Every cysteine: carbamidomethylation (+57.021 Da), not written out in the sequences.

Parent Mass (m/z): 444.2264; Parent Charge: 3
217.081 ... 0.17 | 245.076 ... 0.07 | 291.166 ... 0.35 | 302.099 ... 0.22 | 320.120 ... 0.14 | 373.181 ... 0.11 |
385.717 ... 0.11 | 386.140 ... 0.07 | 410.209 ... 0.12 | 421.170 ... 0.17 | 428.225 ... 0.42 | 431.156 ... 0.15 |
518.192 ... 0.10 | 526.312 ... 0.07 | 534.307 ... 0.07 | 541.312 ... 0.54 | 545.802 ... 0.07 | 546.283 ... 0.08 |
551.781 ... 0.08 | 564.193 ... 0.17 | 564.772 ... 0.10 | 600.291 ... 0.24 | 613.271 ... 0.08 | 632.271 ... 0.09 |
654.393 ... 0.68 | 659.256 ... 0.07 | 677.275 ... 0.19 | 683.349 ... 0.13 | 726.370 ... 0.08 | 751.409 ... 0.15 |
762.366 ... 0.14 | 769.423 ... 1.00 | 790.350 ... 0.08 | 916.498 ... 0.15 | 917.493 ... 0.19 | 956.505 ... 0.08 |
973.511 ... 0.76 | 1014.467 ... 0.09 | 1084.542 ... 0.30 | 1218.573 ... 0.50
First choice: IN[Deamidated]EGFDLLHSGK
Assignment confidence: 0.98
Modifications: deamidation on N2
Molecular formula: C59H91N15O20
Theoretical neutral mass: 1329.6565 Da
Intensity explained: 68%
Bonds covered: 8 of 11
Neutral mass: 1329.657 Da
Order not fixed by the main ion series: I1-N2, S10-K12
Identified fragments: 217.081 int N[Deamidated]E-CO, 245.076 int N[Deamidated]E, 291.166 y3, 302.099 int N[Deamidated]EG, 410.209 y4-H2O, 428.225 y4, 541.312 y5, 551.781 y10^2+, 600.291 y11-H2O^2+, 654.393 y6, 659.256 b6-H2O, 677.275 b6, 751.409 y7-H2O, 762.366 a7, 769.423 y7, 790.350 b7, 916.498 y8, 973.511 y9, 1084.542 y10-H2O

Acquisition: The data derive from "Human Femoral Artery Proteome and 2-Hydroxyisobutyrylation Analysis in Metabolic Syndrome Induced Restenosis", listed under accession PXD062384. Sample origin: Homo sapiens. Protease used: trypsin. MS used: timsTOF Pro. Fragment m/z values are singly charged equivalents where a charge could be assigned, and as recorded otherwise.